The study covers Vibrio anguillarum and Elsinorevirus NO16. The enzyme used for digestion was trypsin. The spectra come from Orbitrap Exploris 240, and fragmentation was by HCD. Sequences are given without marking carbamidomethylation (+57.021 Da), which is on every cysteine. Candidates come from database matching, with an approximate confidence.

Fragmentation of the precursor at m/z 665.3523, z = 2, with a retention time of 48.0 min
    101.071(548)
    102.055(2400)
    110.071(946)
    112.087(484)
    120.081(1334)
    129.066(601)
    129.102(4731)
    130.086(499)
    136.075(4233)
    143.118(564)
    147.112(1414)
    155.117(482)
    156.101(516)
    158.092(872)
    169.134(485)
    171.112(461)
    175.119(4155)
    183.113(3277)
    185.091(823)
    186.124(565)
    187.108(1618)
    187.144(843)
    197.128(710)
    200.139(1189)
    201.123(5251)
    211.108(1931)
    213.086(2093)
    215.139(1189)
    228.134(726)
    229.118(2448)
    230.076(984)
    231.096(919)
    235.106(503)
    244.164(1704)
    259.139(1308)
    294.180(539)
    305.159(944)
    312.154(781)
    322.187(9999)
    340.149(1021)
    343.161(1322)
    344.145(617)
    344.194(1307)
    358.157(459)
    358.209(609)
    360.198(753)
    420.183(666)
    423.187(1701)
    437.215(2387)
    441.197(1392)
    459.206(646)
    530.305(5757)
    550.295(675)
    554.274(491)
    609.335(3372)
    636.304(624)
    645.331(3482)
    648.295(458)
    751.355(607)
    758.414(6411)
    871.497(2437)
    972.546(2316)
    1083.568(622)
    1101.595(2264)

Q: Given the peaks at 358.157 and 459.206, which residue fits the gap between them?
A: gap=101.049; residue=threonine (T); residue mass=101.048

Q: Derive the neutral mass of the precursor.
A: In daltons, 1328.690, from (m/z − 1.00728) × 2.

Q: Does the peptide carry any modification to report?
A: None.

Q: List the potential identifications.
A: EVETILDGLANR
Conf.: 0.99

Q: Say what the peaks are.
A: {"y7": 758.41, "y5": 530.31, "a2": 201.12, "y1": 175.12, "y6": 645.33, "b2": 229.12, "y8": 871.50, "a1": 102.06, "y9": 972.55, "y10": 1101.60, "int. ET-H2O": 213.09, "b2-H2O": 211.11, "b4-H2O": 441.20, "int. TI": 215.14, "b3-H2O": 340.15, "int. ET": 231.10, "y1-NH3": 158.09, "int. TI-CO": 187.14, "y3": 360.20, "int. TI-H2O": 197.13, "b4": 459.21, "y10-H2O": 1083.57, "int. GL-CO": 143.12, "imm R-NH3": 112.09, "int. GL": 171.11, "b3": 358.16}

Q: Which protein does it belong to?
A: DUF480 domain-containing protein (EAY07_09820, A0AAW4AYC8, Vibrio anguillarum), residues 132 to 143 (other genes whose proteins hold it: 1).

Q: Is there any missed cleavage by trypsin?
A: Count: 0.